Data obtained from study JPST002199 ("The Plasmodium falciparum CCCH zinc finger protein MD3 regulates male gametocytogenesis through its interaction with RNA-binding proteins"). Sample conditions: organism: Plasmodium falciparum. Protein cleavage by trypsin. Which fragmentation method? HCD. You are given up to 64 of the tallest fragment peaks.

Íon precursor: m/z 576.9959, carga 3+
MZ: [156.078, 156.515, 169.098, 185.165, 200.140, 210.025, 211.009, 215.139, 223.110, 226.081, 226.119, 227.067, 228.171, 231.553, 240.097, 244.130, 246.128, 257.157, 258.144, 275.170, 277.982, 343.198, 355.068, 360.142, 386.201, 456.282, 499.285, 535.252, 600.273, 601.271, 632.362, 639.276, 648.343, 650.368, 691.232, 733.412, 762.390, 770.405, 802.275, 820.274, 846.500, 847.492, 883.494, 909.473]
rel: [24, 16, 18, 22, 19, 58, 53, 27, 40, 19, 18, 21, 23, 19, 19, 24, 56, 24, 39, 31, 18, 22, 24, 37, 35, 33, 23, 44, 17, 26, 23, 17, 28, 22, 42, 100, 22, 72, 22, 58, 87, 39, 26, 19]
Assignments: y5 = 632.362, y6 = 733.412, y7 = 846.500, b2 = 244.130, b3 = 343.198, b4 = 456.282, b5++ = 257.157, b7 = 770.405, b8 = 883.494, b2-H2O = 226.119, internal TEE = 360.142
Top hit: DKVIGQEIITEEVKK (0.99)
Formula: C76H133N19O26; Share of listed intensity explained: 33%; Bonds covered: 8 of 14; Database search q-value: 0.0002; Neutral mass: 1727.966 Da